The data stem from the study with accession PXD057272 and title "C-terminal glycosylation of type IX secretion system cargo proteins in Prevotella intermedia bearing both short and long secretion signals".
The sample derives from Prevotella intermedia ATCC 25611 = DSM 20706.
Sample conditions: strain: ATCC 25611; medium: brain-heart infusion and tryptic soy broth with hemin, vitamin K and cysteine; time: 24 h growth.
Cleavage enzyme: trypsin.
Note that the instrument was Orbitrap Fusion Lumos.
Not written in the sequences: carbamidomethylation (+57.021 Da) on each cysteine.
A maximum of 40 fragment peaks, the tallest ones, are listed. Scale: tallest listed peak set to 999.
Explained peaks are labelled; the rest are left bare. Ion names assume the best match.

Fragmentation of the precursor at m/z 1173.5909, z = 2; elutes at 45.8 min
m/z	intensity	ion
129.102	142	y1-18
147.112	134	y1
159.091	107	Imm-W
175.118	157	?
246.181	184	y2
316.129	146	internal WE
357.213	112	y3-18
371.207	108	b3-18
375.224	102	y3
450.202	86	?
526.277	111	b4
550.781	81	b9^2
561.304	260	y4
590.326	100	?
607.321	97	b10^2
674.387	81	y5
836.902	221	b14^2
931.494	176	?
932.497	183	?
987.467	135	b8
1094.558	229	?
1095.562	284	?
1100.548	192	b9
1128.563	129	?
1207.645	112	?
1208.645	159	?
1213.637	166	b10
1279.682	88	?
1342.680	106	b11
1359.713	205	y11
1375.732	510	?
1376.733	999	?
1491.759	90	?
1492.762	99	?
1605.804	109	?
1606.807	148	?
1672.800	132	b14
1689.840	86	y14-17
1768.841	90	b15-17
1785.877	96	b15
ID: KPYHNFAELLETNDIWEVK [99%]
Molecular formula: C109H160N26O32
Intensity explained: 46%